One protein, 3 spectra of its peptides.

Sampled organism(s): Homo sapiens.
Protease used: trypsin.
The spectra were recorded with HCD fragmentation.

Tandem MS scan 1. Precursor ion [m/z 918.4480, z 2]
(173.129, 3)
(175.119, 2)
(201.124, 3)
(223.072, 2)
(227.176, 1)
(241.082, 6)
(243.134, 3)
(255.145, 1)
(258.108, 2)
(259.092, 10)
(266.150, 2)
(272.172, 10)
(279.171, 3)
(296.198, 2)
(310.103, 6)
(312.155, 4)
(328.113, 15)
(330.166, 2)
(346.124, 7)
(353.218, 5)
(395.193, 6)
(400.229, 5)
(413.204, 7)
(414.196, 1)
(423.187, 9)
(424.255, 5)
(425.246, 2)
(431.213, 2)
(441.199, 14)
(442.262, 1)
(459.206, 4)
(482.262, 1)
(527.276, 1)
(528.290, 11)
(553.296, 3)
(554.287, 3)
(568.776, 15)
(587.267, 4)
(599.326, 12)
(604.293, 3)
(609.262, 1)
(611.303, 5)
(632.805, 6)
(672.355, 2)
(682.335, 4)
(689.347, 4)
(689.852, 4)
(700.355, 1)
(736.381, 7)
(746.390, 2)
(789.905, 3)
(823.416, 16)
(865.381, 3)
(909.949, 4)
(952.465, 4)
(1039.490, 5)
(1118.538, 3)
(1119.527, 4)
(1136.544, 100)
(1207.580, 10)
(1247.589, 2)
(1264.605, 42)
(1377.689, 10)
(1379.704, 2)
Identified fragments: 175.119 = y1 +R; 272.172 = y2 +P; 400.229 = y3 +Q; 528.290 = y5 +GA; 599.326 = y6 +A; 736.381 = y7 +H; 823.416 = y8 +S; 952.465 = y9 +E; 1039.490 = y10 +S; 1136.544 = y11 +P; 568.776 = y11++; 1207.580 = y12 +A; 604.293 = y12++; 1264.605 = y13 +G; 632.805 = y13++; 1377.689 = y14 +L; 689.347 = y14++; 259.092 = b2 +EE; 346.124 = b3 +S; 459.206 = b4 +L; 700.355 = b7 +LGA; 255.145 = y2-NH3; 1118.538 = y11-H2O; 1119.527 = y11-NH3; 241.082 = b2-H2O; 328.113 = b3-H2O; 441.199 = b4-H2O; 554.287 = b5-H2O; 611.303 = b6-H2O; 682.335 = b7-H2O; 431.213 = a4; 672.355 = a7; 173.129 = int. SL-CO; 201.124 = int. SL; 227.176 = int. LL; 312.155 = int. ESL-H2O; 330.166 = int. ESL; 609.262 = int. PSESHA; 689.852 = y14++ isotope
First choice: EESLLGAPSESHAGAQPR (99%)

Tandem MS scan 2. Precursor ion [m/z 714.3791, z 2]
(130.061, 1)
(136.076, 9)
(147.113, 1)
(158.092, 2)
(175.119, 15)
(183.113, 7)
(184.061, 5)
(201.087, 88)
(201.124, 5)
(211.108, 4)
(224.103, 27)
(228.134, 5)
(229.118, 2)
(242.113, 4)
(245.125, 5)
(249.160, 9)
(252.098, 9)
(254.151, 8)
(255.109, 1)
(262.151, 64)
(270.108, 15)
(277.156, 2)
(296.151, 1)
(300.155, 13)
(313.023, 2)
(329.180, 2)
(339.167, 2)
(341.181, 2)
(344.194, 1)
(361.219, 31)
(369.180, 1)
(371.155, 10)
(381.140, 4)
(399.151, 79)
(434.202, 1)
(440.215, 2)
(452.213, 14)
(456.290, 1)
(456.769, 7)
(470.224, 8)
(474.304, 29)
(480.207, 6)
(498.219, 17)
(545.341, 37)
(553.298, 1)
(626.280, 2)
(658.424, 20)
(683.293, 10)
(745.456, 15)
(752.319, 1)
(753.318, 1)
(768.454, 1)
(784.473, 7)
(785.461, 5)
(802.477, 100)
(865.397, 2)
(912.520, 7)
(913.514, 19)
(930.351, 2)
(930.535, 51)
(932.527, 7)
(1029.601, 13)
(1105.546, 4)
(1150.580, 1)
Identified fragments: 175.119 = y1 +R; 262.151 = y2 +S; 361.219 = y3 +V; 474.304 = y4 +L; 545.341 = y5 +A; 658.424 = y6 +L; 745.456 = y7 +S; 802.477 = y8 +G; 930.535 = y9 +Q; 1029.601 = y10 +V; 270.108 = b3 +[Gln->pyro-Glu]-QSA; 399.151 = b4 +E; 498.219 = b5 +V; 626.280 = b6 +Q; 683.293 = b7 +G; 158.092 = y1-NH3; 245.125 = y2-NH3; 344.194 = y3-NH3; 456.290 = y4-H2O; 784.473 = y8-H2O; 912.520 = y9-H2O; 913.514 = y9-NH3; 456.769 = y9-H2O++; 252.098 = b3-H2O; 381.140 = b4-H2O; 480.207 = b5-H2O; 752.319 = b8-H2O; 865.397 = b9-H2O; 242.113 = a3; 371.155 = a4; 470.224 = a5; 183.113 = int. SL-H2O; 201.087 = int. AE; 201.124 = int. SL; 211.108 = int. EV-H2O; 228.134 = int. VQ; 229.118 = int. EV; 300.155 = int. AEV; 329.180 = int. GSLA
First choice: [Gln->pyro-Glu]-QSAEVQGSLALVSR (99%)

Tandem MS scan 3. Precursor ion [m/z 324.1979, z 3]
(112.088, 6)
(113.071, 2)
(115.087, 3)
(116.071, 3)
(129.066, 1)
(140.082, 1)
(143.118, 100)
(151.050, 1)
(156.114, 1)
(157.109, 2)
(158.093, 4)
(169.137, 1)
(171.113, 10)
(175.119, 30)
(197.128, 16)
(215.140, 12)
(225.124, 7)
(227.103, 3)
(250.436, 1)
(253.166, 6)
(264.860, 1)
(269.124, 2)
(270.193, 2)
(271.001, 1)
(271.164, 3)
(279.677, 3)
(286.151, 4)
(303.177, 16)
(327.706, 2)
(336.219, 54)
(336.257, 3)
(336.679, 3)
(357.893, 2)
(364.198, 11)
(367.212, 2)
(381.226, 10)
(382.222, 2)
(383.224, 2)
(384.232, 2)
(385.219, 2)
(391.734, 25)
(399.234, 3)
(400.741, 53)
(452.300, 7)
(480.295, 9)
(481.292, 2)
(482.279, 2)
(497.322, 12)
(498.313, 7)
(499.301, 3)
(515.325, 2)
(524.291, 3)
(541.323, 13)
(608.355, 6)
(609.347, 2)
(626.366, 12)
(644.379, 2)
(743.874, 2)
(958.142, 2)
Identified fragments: 175.119 = y1 +R; 303.177 = y2 +Q; 279.677 = y4++ +RV; 336.219 = y5++ +L; 400.741 = y6++ +E; 171.113 = b2 +GL; 157.109 = y1-H2O; 158.093 = y1-NH3; 286.151 = y2-NH3; 385.219 = y3-NH3; 541.323 = y4-NH3; 271.164 = y4-NH3++; 327.706 = y5-NH3++; 391.734 = y6-H2O++; 143.118 = a2; 270.193 = int. LR; 381.226 = int. ELR-H2O; 399.234 = int. ELR; 497.322 = int. LRVQ; 112.088 = imm R-NH3
First choice: GLELRVQR (99%)

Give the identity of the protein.
Ras association domain-containing protein 7 (RASSF7, Q02833).

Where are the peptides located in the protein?
GLELRVQR (157-164), QSAEVQGSLALVSR (251-264), EESLLGAPSESHAGAQPR (325-342).

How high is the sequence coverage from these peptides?
40 of 373 residues covered (11%).